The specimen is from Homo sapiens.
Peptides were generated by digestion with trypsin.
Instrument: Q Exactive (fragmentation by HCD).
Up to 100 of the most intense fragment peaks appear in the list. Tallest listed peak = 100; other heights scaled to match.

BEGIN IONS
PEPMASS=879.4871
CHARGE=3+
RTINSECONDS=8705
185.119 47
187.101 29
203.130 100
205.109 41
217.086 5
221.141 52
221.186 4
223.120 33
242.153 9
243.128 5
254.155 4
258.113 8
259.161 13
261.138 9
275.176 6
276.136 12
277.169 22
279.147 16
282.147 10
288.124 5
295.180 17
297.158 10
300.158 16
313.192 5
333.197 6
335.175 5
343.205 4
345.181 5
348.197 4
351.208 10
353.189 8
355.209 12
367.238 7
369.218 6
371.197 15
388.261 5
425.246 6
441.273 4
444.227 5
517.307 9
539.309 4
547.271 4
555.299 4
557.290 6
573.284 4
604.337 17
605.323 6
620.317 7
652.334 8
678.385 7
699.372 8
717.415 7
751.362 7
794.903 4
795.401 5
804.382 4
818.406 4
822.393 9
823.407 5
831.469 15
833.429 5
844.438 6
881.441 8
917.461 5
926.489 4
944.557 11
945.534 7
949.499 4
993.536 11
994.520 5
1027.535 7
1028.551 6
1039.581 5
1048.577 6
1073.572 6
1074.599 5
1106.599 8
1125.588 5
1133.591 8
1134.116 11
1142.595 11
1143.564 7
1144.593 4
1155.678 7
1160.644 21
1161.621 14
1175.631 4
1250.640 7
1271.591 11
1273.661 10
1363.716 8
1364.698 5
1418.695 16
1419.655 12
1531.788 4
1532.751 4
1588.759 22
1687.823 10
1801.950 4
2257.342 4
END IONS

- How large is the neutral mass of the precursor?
  Result 2635.439 Da; calc: (m/z − 1.00728) × 3.

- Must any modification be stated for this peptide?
  Nope.

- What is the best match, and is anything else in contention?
  EGLAPPSPSLVSDLLSELNISEIQK [almost certain]

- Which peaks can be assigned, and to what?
  275.176 -> y2, 282.147 -> b3-H2O, 300.158 -> b3, 353.189 -> b4-H2O, 371.197 -> b4, 388.261 -> y3, 517.307 -> y4, 604.337 -> y5, 652.334 -> b7, 717.415 -> y6, 818.406 -> b9-H2O, 831.469 -> y7, 944.557 -> y8, 949.499 -> b10, 1027.535 -> y19-H2O^2, 1048.577 -> b11, 1073.572 -> y9, 1133.591 -> y21^2, 1142.595 -> y10-H2O, 1160.644 -> y10, 1250.640 -> b13, 1363.716 -> b14